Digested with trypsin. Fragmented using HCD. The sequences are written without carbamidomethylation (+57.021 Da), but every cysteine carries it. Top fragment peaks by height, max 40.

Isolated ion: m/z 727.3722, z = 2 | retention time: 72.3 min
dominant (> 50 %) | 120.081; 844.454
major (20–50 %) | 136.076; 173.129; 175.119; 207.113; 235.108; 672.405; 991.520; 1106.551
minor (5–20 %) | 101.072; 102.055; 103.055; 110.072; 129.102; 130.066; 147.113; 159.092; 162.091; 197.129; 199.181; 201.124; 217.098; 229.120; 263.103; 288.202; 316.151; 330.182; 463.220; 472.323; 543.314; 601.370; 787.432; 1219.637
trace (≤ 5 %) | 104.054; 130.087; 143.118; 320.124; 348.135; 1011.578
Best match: FSLDFGDAEAIIR (prob. 99%)
Chemical formula: C66H100N16O21
Precursor error: +3.4 ppm
Backbone bonds with an ion: 10 of 12
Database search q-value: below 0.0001
Measured neutral mass: 1452.730 Da
Stretches of unproven order: F1-S2, A10-I11
Ion assignments:
102.06: Imm-E
120.08: Imm-F
173.13: int. SL-28
175.12: y1
201.12: int. SL
207.11: a2
217.10: b2-18
229.12: int. LD
235.11: b2
263.10: int. DF
288.20: y2
316.15: int. SLD
320.12: int. DFG
330.18: b3-18
463.22: b4
472.32: y4
601.37: y5
672.41: y6
787.43: y7
844.45: y8
991.52: y9
1106.55: y10
1219.64: y11